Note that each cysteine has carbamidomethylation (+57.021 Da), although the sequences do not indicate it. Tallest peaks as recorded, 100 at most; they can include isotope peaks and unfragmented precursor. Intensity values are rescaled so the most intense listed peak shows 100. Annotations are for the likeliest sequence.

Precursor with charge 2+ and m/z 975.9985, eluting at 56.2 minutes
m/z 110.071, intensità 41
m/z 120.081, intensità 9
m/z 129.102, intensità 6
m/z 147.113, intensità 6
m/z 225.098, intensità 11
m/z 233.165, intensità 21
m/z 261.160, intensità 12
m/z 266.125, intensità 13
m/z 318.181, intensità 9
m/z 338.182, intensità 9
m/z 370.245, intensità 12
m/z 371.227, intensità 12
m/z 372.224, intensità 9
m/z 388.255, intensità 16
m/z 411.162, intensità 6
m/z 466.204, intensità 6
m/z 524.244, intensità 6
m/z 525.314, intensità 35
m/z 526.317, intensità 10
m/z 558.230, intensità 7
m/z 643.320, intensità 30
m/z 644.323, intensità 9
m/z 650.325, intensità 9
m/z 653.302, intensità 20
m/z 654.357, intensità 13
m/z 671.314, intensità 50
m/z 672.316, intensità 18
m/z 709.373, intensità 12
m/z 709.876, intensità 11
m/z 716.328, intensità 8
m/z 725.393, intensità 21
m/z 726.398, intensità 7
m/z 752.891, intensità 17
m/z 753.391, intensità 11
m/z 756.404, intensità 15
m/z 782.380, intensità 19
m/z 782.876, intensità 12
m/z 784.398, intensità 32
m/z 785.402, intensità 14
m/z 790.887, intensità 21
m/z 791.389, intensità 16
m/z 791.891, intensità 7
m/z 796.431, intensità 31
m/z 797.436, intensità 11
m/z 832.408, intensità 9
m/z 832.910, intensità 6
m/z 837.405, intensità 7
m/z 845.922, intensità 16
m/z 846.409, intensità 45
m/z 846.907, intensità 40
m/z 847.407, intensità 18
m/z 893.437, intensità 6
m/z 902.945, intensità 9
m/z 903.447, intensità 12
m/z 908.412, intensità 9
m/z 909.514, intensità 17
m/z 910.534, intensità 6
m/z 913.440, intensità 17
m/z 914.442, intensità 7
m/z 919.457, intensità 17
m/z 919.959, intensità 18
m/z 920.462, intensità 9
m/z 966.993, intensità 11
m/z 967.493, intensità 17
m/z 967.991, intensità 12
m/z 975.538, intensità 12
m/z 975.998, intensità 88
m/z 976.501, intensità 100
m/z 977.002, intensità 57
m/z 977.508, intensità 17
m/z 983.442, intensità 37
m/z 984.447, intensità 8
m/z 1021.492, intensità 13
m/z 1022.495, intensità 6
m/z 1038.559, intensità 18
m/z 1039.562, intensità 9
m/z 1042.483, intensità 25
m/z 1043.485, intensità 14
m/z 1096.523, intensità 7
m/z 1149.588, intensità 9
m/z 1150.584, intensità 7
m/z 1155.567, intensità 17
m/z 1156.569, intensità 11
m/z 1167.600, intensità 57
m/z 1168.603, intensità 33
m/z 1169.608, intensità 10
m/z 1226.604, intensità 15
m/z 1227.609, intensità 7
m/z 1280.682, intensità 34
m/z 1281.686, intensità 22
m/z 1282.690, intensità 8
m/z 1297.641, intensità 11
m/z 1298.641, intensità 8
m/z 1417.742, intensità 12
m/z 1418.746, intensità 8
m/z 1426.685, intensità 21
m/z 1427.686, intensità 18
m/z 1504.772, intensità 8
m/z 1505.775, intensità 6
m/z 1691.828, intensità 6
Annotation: y1 +K 147.113 | y3 +QL 388.255 | y4 +H 525.314 | y5 +E 654.357 | y6 +A 725.393 | y7 +A 796.431 | y8 +I 909.514 | y9 +E 1038.559 | y10 +E 1167.600 | y11 +I 1280.682 | y12 +H 1417.742 | y12^2 709.373 | y13 +S 1504.772 | y13^2 752.891 | y15^2 +GE 845.922 | y16^2 +F 919.457 | b2 +IF 261.160 | b3 +G 318.181 | b6 +ESH 671.314 | b7 +I 784.398 | b8 +E 913.440 | b9 +E 1042.483 | b10 +I 1155.567 | b11 +A 1226.604 | b12 +A 1297.641 | b13 +E 1426.685 | b14^2 +H 782.380 | b15^2 +Q 846.409 | b16^2 +L 902.945 | y1-H2O 129.102 | y3-H2O 370.245 | y3-NH3 371.227 | y10-H2O 1149.588 | b6-H2O 653.302 | b15-H2O^2 837.405 | a2 233.165 | a6 643.320 | a7 756.404 | parent-H2O^2 966.993 | parent-NH3^2 967.493 | parent^2 975.998 | int. SH 225.098 | int. HQ 266.125 | int. SHI 338.182 | int. GESH 411.162 | int. AEHQ 466.204 | Imm-H 110.071 | Imm-F 120.081 | y4 13C 526.317 | a6 13C 644.323 | b6 13C 672.316 | y12^2 13C 709.876 | y6 13C 726.398 | y13^2 13C 753.391 | b14^2 13C 782.876 | b7 13C 785.402 | y7 13C 797.436 | b15^2 13C 846.907 | b15^2 13C2 847.407 | b16^2 13C 903.447 | b8 13C 914.442 | y16^2 13C 919.959 | y16^2 13C2 920.462 | parent-NH3^2 13C 967.991 | parent^2 13C 976.501 | parent^2 13C2 977.002 | parent^2 13C3 977.508 | y9 13C 1039.562 | b9 13C 1043.485 | y10-H2O 13C 1150.584 | b10 13C 1156.569 | y10 13C 1168.603 | y10 13C2 1169.608 | b11 13C 1227.609 | y11 13C 1281.686 | y11 13C2 1282.690 | b12 13C 1298.641 | y12 13C 1418.746 | b13 13C 1427.686 | y13 13C 1505.775
Best hit: IFGESHIEEIAAEHQLK (99%)
Modified residues: none; Elemental formula: C87H135N23O28; Theoretical neutral mass: 1949.9847 Da; Matched intensity: 88%; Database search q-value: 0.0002; Observed mass: 1949.982 Da

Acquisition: Digestion protease: trypsin. The mass spectrometer used was Orbitrap Exploris 480, with HCD as the fragmentation method.